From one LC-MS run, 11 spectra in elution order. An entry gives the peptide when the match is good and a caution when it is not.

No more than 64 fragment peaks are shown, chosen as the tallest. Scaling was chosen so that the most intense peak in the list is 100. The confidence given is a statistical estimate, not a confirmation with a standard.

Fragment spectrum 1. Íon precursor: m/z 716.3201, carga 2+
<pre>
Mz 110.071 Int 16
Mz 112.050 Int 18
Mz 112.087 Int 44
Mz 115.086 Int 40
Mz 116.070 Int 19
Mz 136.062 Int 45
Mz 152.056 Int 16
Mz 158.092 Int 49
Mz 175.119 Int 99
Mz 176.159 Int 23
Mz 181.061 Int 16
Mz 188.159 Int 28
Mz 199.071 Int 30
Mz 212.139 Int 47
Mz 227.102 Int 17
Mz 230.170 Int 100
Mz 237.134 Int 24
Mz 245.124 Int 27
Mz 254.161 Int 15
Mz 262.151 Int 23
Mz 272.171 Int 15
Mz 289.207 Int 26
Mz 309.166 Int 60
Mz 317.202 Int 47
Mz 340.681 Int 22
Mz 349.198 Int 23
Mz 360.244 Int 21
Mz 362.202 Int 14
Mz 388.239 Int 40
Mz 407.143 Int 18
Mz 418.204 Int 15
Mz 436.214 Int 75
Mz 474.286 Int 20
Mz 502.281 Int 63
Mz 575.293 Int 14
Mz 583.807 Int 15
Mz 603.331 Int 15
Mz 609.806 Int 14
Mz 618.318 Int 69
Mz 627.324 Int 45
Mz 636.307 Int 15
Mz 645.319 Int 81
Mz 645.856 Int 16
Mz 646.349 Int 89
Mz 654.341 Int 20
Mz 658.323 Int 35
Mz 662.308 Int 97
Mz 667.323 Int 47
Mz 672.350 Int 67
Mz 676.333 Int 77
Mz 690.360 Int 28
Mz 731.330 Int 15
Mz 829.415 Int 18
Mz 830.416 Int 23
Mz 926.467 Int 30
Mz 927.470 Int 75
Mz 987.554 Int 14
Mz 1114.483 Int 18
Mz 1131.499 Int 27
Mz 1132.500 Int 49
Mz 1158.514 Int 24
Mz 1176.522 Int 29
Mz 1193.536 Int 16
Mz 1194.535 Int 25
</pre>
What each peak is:
175.119	y1 +R
262.151	y2 +S
436.214	y4 +SS
662.308	y6 +PE
317.202	b1 +(tmt)-S
388.239	b2 +A
502.281	b3 +N
603.331	b4 +T
158.092	y1-NH3
245.124	y2-NH3
418.204	y4-H2O
731.330	y7-H3PO4
672.350	b5-H3PO4
289.207	a1
360.244	a2
474.286	a3
667.323	parent-H3PO4 2+
112.087	Imm-R-NH3
230.170	cleaved tag
Interpretation: (tmt)-SANTS(ph)PESSSR (very likely, 95%)
Elemental formula: C50[13C]4H92N16[15N]O26P
Calculated monoisotopic mass: 1430.6242 Da
Matched intensity: 39%

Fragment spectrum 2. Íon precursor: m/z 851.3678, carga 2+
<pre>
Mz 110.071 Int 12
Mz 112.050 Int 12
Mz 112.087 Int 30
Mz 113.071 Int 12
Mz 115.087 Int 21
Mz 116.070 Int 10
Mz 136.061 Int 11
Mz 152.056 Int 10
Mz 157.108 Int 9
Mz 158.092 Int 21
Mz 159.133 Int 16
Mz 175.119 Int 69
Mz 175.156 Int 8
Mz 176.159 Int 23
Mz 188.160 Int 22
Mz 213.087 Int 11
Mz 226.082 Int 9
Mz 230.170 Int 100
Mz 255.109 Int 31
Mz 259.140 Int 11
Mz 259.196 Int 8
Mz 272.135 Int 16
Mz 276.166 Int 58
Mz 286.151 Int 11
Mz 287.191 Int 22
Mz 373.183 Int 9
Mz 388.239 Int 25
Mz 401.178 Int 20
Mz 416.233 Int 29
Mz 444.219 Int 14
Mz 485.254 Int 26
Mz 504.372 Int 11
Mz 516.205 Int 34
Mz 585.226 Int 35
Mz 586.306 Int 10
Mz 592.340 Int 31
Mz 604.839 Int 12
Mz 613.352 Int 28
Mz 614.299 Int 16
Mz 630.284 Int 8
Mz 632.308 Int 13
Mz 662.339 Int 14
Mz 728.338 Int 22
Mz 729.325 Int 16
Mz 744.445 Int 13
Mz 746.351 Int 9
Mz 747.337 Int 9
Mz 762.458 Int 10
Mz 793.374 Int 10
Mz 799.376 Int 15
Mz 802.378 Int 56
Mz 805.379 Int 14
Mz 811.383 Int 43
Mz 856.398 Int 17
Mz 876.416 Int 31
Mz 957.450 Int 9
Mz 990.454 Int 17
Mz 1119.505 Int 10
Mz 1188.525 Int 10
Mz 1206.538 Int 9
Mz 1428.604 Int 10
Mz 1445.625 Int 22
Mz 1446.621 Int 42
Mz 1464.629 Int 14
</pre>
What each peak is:
175.119	y1 +R
276.166	y2 +T
805.379	y7
876.416	y8 +A
990.454	y9 +N
1119.505	y10 +E
287.191	b1 +(tmt)-G
416.233	b2 +E
157.108	y1-H2O
158.092	y1-NH3
259.140	y2-NH3
630.284	y5-NH3
1188.525	y11-H3PO4
485.254	b3-H3PO4
614.299	b4-H3PO4
728.338	b5-H3PO4
799.376	b6-H3PO4
856.398	b7-H3PO4
957.450	b8-H3PO4
259.196	a1
388.239	a2
802.378	parent-H3PO4 2+
401.178	int(GTNQ)
112.087	Imm-R-NH3
230.170	cleaved tag
Interpretation: (tmt)-GES(ph)ENAGTNQETR (near certain, 99%)
Elemental formula: C60[13C]4H106N20[15N]O31P
Calculated monoisotopic mass: 1700.7206 Da
Matched intensity: 50%

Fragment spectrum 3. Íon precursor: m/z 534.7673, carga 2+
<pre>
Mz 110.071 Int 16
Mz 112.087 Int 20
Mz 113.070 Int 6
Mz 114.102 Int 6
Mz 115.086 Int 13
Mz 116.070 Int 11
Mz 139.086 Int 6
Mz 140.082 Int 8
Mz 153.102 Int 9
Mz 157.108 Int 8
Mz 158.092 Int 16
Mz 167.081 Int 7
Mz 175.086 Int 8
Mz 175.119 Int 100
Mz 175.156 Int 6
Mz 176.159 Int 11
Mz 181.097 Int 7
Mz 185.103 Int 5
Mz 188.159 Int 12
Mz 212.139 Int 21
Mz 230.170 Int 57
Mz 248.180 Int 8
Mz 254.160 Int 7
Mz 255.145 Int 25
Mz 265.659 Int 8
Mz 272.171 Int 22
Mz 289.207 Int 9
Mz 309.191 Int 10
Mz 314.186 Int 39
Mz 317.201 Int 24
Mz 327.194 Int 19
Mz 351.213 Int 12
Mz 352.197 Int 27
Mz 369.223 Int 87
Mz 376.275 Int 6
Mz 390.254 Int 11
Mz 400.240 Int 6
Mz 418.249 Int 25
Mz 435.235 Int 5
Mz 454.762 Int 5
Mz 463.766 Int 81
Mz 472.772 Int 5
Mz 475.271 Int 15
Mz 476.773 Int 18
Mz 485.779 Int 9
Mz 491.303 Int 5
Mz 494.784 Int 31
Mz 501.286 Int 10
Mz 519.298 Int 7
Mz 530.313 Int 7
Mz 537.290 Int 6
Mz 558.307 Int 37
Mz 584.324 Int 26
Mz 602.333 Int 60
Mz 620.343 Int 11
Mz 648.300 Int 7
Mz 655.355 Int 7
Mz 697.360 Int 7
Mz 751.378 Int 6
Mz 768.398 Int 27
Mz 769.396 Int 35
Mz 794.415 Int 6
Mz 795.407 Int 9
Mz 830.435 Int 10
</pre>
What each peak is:
175.119	y1 +R
272.171	y2 +P
369.223	y3 +P
317.201	b1 +(tmt)-S
418.249	b2 +T
519.298	b3 +T
157.108	y1-H2O
158.092	y1-NH3
254.160	y2-H2O
255.145	y2-NH3
351.213	y3-H2O
352.197	y3-NH3
400.240	b2-H2O
501.286	b3-H2O
602.333	b4-H3PO4
289.207	a1
390.254	a2
491.303	a3
485.779	parent-H3PO4 2+
112.087	Imm-R-NH3
230.170	cleaved tag
Interpretation: (tmt)-STTT(ph)PPR (very likely, 95%)
Elemental formula: C39[13C]4H75N11[15N]O17P
Calculated monoisotopic mass: 1067.5215 Da
Matched intensity: 48%

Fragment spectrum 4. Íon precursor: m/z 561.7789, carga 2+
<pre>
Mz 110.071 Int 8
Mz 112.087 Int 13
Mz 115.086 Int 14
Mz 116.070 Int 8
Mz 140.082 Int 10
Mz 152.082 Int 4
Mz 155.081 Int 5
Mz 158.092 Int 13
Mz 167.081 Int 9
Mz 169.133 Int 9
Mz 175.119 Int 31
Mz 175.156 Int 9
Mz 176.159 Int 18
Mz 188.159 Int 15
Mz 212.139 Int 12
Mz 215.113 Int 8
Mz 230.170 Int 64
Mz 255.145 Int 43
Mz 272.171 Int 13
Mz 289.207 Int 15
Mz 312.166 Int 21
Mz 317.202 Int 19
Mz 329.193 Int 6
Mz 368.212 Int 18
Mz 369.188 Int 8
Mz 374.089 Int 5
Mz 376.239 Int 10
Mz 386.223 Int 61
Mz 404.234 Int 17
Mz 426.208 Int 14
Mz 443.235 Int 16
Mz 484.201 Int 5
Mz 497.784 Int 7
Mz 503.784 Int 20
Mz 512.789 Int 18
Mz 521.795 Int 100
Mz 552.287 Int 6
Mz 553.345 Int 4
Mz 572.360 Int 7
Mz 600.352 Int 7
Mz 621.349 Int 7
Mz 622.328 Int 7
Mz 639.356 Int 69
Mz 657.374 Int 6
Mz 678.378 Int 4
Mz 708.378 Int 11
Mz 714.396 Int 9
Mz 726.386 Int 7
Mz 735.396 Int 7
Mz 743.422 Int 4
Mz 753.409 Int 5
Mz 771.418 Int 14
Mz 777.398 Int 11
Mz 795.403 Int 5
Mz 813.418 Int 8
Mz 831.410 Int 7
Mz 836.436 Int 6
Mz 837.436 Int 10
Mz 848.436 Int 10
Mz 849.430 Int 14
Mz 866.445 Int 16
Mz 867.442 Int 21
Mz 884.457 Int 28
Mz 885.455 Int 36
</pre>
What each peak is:
175.119	y1 +R
272.171	y2 +P
329.193	y3 +G
443.235	y5 +GG
639.356	y7 +PV
317.202	b1 +(tmt)-S
484.201	b2 +S(ph)
158.092	y1-NH3
255.145	y2-NH3
312.166	y3-NH3
369.188	y4-NH3
426.208	y5-NH3
622.328	y7-NH3
708.378	y8-H3PO4
386.223	b2-H3PO4
753.409	b7-H3PO4
289.207	a1
512.789	parent-H3PO4 2+
112.087	Imm-R-NH3
230.170	cleaved tag
Interpretation: (tmt)-SS(ph)PVGGGPR (near certain, 98%)
Elemental formula: C41[13C]4H77N13[15N]O17P
Calculated monoisotopic mass: 1121.5433 Da
Matched intensity: 45%

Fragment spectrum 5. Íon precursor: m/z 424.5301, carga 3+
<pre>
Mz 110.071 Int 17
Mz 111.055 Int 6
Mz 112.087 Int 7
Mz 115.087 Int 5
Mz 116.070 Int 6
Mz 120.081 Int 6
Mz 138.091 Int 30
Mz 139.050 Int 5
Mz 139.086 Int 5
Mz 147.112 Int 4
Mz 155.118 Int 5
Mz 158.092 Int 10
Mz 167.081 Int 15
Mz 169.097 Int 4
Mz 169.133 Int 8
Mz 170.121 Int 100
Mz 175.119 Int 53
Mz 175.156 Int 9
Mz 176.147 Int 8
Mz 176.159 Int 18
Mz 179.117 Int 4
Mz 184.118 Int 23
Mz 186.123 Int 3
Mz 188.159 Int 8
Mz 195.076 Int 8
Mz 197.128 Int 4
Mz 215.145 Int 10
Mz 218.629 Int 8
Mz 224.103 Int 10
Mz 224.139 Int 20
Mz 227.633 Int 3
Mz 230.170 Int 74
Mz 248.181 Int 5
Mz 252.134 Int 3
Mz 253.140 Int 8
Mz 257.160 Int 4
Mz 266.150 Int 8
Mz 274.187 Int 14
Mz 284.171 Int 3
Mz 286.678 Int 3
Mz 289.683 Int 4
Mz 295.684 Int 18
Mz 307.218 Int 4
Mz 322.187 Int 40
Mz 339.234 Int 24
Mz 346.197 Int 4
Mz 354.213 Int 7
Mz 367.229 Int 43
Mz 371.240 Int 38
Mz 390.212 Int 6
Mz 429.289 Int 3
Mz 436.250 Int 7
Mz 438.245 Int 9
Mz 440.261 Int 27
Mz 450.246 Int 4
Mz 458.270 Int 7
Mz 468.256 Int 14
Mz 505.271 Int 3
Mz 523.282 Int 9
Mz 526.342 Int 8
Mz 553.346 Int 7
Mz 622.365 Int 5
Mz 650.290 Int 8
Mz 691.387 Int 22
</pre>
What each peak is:
175.119	y1 +R
274.187	y2 +V
371.240	y3 +P
186.123	y3 2+
367.229	b1 +(tmt)-H
184.118	b1 2+
158.092	y1-NH3
257.160	y2-NH3
354.213	y3-NH3
440.261	y4-H3PO4
553.346	y5-H3PO4
436.250	b2-H3PO4
218.629	b2-H3PO4 2+
523.282	b3-H3PO4
339.234	a1
110.071	Imm-H
112.087	Imm-R-NH3
230.170	cleaved tag
Interpretation: (tmt)-HS(ph)SIS(ph)PVR (likely, 65%); or (tmt)-HSS(ph)IS(ph)PVR (long shot, 30%)

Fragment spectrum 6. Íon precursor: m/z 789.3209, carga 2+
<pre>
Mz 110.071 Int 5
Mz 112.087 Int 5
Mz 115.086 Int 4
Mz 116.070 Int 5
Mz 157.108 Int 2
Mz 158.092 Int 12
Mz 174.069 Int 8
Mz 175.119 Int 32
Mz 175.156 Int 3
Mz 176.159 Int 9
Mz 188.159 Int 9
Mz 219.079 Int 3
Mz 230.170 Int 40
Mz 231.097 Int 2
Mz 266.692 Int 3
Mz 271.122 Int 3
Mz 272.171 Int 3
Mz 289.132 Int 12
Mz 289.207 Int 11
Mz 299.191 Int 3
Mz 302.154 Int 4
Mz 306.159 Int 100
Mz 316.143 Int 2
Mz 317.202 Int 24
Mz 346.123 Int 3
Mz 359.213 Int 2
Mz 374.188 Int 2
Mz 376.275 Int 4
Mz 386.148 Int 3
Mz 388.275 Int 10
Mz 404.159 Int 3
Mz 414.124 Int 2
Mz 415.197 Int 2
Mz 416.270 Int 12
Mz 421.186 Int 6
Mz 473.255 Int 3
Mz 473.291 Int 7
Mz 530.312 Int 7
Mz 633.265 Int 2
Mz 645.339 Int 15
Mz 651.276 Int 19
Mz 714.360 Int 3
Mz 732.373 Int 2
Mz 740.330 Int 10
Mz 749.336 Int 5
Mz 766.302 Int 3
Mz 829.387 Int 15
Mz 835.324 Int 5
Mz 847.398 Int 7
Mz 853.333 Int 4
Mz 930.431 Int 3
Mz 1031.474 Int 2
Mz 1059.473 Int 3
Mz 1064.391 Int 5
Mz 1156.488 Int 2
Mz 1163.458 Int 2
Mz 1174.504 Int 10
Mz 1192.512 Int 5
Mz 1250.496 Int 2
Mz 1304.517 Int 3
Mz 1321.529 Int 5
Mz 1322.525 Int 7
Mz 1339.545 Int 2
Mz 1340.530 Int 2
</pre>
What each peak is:
175.119	y1 +R
306.159	y2 +M
421.186	y3 +D
651.276	y5 +TE
766.302	y6 +D
317.202	b1 +(tmt)-S
416.270	b2 +V
473.291	b3 +G
530.312	b4 +G
645.339	b5 +D
157.108	y1-H2O
158.092	y1-NH3
289.132	y2-NH3
404.159	y3-NH3
633.265	y5-H2O
835.324	y7-H3PO4
1064.391	y10-H3PO4
1163.458	y11-H3PO4
714.360	b6-H3PO4
829.387	b7-H3PO4
930.431	b8-H3PO4
1059.473	b9-H3PO4
1174.504	b10-H3PO4
289.207	a1
388.275	a2
740.330	parent-H3PO4 2+
231.097	int(TE)
346.123	int(DTE)
112.087	Imm-R-NH3
230.170	cleaved tag
Interpretation: (tmt)-SVGGDS(ph)DTEDMR (very likely, 95%)
Elemental formula: C55[13C]4H98N16[15N]O29PS
Calculated monoisotopic mass: 1576.6279 Da
Matched intensity: 74%

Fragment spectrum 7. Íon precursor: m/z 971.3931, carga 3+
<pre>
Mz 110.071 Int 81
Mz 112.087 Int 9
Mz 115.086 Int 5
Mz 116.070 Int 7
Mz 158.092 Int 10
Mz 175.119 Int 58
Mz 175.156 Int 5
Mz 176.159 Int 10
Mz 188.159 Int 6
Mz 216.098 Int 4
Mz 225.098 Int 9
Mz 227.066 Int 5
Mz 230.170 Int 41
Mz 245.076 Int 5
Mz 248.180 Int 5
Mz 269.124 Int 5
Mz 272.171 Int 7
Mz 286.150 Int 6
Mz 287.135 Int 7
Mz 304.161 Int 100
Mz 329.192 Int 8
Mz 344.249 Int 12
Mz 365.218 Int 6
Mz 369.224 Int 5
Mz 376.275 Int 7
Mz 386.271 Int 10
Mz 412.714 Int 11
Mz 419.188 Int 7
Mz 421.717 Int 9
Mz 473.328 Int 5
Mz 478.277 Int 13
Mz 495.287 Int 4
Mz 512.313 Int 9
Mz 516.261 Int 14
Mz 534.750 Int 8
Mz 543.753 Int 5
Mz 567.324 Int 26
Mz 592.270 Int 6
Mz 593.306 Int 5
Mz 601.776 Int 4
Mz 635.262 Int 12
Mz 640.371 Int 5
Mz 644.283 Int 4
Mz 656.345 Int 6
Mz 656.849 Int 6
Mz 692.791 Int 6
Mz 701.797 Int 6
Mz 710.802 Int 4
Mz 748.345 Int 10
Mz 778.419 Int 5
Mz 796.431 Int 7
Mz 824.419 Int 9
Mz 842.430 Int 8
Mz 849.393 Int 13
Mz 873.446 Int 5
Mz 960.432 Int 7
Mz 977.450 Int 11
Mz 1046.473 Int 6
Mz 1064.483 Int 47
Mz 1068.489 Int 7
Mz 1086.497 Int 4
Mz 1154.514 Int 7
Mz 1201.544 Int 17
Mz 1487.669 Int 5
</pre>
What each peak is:
175.119	y1 +R
304.161	y2 +E
419.188	y3 +D
635.262	y5 +SE
748.345	y6 +L
849.393	y7 +T
977.450	y8 +Q
1064.483	y9 +S
1201.544	y10 +H
386.271	b1 +(tmt)-R
158.092	y1-NH3
286.150	y2-H2O
287.135	y2-NH3
960.432	y8-NH3
1046.473	y9-H2O
512.313	b3-H3PO4
640.371	b4-H3PO4
842.430	b6-H3PO4
421.717	b6-H3PO4 2+
1086.497	b8-H3PO4
543.753	b8-H3PO4 2+
216.098	int(QS)
225.098	int(HS)
227.066	int(DE-H2O)
245.076	int(DE)
110.071	Imm-H
112.087	Imm-R-NH3
230.170	cleaved tag
Interpretation: (tmt)-RGS(ph)QSDEDS(ph)C(cam)SLHSQTLSEDER (toss-up, 40%); or (tmt)-RGS(ph)QSDEDSC(cam)S(ph)LHSQTLSEDER (long shot, 25%); or (tmt)-RGSQS(ph)DEDS(ph)C(cam)SLHSQTLSEDER (long shot, 20%); or (tmt)-RGSQS(ph)DEDSC(cam)S(ph)LHSQTLSEDER (long shot, 10%)

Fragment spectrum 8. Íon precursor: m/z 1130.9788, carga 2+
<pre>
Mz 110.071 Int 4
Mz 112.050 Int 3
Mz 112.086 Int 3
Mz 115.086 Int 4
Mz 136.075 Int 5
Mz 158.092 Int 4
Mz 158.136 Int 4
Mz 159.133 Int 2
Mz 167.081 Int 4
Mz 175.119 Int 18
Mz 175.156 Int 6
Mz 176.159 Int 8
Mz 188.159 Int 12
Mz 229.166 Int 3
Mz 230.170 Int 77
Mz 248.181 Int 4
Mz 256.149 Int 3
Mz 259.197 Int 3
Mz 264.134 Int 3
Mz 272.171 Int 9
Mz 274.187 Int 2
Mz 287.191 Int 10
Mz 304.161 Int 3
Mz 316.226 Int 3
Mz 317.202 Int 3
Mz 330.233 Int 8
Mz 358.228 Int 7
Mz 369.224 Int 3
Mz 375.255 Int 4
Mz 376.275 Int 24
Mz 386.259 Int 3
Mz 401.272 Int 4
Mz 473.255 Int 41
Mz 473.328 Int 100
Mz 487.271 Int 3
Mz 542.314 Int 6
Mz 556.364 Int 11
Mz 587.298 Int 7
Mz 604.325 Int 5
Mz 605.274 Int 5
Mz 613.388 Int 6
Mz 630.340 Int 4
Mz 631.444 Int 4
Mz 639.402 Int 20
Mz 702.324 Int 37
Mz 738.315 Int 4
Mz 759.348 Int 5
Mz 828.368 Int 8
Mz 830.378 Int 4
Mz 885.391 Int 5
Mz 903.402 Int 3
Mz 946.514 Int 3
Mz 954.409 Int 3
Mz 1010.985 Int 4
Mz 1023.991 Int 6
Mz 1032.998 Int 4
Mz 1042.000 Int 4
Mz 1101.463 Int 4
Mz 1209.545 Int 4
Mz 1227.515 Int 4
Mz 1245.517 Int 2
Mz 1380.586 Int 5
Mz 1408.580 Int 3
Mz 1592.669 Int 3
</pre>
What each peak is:
376.275	y1 +K(tmt)
473.328	y2 +P
287.191	b1 +(tmt)-G
358.228	b2 +A
473.255	b3 +D
587.298	b4 +N
702.324	b5 +D
759.348	b6 +G
903.402	b8 +SG
556.364	y3-H3PO4
828.368	b7-H2O
885.391	b8-H2O
1101.463	b10-H3PO4
1245.517	b12-H3PO4
1408.580	b13-H3PO4
259.197	a1
330.233	a2
136.075	Imm-Y
230.170	cleaved tag
Interpretation: (tmt)-GADNDGSGS(ph)ESGYTT(ph)PK(tmt) (toss-up, 50%); or (tmt)-GADNDGSGSES(ph)GYTT(ph)PK(tmt) (long shot, 20%); or (tmt)-GADNDGS(ph)GSESGYTT(ph)PK(tmt) (long shot, 15%); or (tmt)-GADNDGSGSESGYT(ph)T(ph)PK(tmt) (long shot, 5%)

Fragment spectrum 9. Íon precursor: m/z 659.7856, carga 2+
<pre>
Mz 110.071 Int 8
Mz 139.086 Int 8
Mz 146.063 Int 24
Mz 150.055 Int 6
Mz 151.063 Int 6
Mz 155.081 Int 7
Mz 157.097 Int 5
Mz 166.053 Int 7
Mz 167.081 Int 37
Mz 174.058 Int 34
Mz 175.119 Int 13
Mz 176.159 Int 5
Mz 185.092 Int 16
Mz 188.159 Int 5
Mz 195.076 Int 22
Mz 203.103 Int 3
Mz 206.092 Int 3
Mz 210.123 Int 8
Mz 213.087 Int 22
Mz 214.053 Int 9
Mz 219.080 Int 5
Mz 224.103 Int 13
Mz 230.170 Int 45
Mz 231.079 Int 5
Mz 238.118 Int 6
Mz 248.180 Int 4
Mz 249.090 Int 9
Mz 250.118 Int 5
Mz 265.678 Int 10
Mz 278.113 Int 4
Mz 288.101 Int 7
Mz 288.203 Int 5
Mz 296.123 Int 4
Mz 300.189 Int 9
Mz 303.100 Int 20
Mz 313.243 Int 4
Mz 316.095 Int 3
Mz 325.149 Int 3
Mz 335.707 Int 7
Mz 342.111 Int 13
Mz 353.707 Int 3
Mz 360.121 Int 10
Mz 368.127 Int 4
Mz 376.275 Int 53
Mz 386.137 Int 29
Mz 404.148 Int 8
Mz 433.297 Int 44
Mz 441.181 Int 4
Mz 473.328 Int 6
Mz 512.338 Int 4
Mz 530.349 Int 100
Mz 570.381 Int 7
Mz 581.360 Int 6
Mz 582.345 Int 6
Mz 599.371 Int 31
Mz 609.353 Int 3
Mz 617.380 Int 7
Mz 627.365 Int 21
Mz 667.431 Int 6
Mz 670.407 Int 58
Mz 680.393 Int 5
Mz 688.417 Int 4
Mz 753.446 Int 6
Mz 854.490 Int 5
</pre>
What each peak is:
376.275	y1 +K(tmt)
433.297	y2 +G
530.349	y3 +P
174.058	b1 +(ac)-M
303.100	b2 +E
404.148	b3 +T
512.338	y3-H2O
599.371	y4-H3PO4
300.189	y4-H3PO4 2+
670.407	y5-H3PO4
335.707	y5-H3PO4 2+
386.137	b3-H2O
146.063	a1
155.081	int(PG)
219.080	int(M(ox)A)
231.079	int(TM(ox)-H2O)
249.090	int(TM(ox))
230.170	cleaved tag
Interpretation: (ac)-METM(ox)AS(ph)PGK(tmt) (near certain, 98%)
Elemental formula: C48[13C]4H89N11[15N]O21PS2
Calculated monoisotopic mass: 1317.5549 Da
Matched intensity: 57%

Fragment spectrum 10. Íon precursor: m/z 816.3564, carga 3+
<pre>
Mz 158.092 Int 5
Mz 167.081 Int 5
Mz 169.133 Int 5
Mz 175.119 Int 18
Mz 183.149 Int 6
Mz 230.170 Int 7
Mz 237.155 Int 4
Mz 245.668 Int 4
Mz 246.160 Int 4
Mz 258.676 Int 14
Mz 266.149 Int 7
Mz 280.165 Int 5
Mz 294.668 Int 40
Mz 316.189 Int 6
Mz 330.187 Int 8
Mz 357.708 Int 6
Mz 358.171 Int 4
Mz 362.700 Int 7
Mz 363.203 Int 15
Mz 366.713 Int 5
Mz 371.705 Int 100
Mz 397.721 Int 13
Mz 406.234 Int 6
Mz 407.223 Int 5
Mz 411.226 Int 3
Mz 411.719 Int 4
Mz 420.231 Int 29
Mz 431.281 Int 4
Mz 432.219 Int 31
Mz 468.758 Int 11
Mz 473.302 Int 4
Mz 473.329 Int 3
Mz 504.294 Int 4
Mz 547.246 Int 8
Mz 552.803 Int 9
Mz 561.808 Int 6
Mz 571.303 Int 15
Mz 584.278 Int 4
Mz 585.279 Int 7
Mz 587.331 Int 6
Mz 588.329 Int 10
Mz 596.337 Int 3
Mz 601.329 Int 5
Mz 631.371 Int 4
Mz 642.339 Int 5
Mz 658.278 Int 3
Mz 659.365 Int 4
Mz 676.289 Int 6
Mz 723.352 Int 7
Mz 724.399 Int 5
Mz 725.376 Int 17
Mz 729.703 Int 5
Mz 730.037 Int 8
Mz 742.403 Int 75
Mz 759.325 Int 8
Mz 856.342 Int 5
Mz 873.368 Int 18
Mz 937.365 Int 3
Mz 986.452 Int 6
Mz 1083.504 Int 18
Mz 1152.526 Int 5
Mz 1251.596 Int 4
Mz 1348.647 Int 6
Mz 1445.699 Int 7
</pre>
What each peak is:
175.119	y1 +R
432.219	y3 +QE
547.246	y4 +D
676.289	y5 +E
937.365	y7 +NM(ox)
473.302	b2 +(tmt)-SR
237.155	b2 2+
588.329	b3 +D
294.668	b3 2+
659.365	b4 +A
330.187	b4 2+
158.092	y1-NH3
658.278	y5-H2O
759.325	y6-CH4SO
873.368	y7-CH4SO
986.452	y8-CH4SO
1083.504	y9-CH4SO
571.303	b3-NH3
642.339	b4-NH3
742.403	b5-H3PO4
371.705	b5-H3PO4 2+
420.231	b6-H3PO4 2+
468.758	b7-H3PO4 2+
631.371	a4
230.170	cleaved tag
Interpretation: (tmt)-SRDAT(ph)PPVS(ph)PINM(ox)EDQER (near certain, 99%)
Elemental formula: C91[13C]4H158N27[15N]O41P2S
Calculated monoisotopic mass: 2446.0440 Da
Matched intensity: 64%

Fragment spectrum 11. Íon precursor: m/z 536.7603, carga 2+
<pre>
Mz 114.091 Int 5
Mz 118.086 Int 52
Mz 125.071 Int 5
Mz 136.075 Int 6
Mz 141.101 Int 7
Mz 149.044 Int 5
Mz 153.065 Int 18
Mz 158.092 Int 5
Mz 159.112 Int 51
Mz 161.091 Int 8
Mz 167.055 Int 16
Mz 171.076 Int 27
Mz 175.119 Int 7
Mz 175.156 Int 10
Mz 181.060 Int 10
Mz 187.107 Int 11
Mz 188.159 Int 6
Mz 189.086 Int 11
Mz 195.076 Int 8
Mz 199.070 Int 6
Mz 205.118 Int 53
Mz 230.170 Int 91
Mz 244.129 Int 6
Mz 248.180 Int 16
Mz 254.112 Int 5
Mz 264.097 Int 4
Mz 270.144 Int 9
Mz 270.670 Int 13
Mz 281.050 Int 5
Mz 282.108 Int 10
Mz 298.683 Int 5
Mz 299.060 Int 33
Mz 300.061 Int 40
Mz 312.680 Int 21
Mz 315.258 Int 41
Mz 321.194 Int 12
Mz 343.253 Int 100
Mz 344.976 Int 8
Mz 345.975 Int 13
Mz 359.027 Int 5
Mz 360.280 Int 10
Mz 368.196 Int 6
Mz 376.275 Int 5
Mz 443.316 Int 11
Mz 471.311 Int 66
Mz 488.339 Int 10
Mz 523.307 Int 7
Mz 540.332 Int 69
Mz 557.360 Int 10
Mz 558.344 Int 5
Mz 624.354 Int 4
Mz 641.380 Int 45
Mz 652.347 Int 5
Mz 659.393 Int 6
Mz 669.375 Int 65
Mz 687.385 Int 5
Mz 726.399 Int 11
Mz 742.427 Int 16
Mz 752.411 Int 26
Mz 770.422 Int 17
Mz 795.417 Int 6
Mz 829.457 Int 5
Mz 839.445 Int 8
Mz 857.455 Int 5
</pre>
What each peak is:
118.086	y1 +V
205.118	y2 +S
343.253	b1 +(tmt)-L
471.311	b2 +Q
558.344	b3 +S
687.385	b4 +E
187.107	y2-H2O
540.332	b3-H2O
669.375	b4-H2O
770.422	b5-H3PO4
857.455	b6-H3PO4
315.258	a1
443.316	a2
659.393	a4
230.170	cleaved tag
Interpretation: (tmt)-LQSET(ph)SV (very likely, 85%); or (tmt)-LQS(ph)ETSV (long shot, 10%)
Elemental formula: C39[13C]4H75N9[15N]O19P
Calculated monoisotopic mass: 1071.5052 Da
Matched intensity: 50%

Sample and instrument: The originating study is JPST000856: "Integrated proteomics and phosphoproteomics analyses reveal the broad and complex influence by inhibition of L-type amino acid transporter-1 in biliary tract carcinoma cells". Sample organism: Homo sapiens. Sample conditions: strain: KKU-100; material: biliary tract cancer cells; extract: IMAC phosphopeptide enrichment. The peptides result from digestion with trypsin. MS instrument: Q Exactive.